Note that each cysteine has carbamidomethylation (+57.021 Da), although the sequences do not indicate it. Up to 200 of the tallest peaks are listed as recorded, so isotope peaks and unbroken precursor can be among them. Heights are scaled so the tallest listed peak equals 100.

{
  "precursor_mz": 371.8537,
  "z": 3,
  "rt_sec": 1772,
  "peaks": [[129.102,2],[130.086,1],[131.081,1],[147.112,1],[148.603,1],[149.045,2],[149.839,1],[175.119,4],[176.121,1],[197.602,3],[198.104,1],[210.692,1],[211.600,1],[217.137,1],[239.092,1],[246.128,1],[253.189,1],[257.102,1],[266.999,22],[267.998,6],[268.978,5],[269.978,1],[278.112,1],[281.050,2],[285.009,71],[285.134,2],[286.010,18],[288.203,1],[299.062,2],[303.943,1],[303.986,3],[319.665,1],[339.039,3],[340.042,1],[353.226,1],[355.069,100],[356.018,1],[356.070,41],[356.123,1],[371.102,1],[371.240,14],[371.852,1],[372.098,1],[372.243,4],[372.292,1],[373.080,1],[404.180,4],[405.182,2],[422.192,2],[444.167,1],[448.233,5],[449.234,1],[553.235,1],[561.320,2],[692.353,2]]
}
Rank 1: HFHMICIR
Estimated confidence: 90%
Lower-ranked matches: n/a
Modifications: only the fixed ones
Chemical formula: C49H76N16O10S2
Monoisotopic mass: 1112.5372 Da
Mass error: +1.9 ppm
Bonds covered: 6 of 7
Protein's organism: Homo sapiens
Peak annotations:
m/z 175.12: y1
m/z 176.12: y1 13C
m/z 211.60: b3++
m/z 285.13: b2
m/z 288.20: y2
m/z 371.85: parent+++
m/z 404.18: b3-H2O
m/z 405.18: b3-H2O 13C
m/z 422.19: b3
m/z 448.23: y3
m/z 449.23: y3 13C
m/z 553.24: b4
m/z 561.32: y4
m/z 692.35: y5

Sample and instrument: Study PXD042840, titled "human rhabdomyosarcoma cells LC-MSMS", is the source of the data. The biological source of the sample is Homo sapiens. Sample details: strain: RD cell line; EV-A71 strain H; material: cells; medium: DMEM with 2% FBS; treatment: EV-A71 infection + Pien Tze Huang; dose: 20 µg/mL Pien Tze Huang; MOI 0.01; time: 24 h. Protease used: trypsin. Fragmentation: HCD; instrument: Q Exactive HF.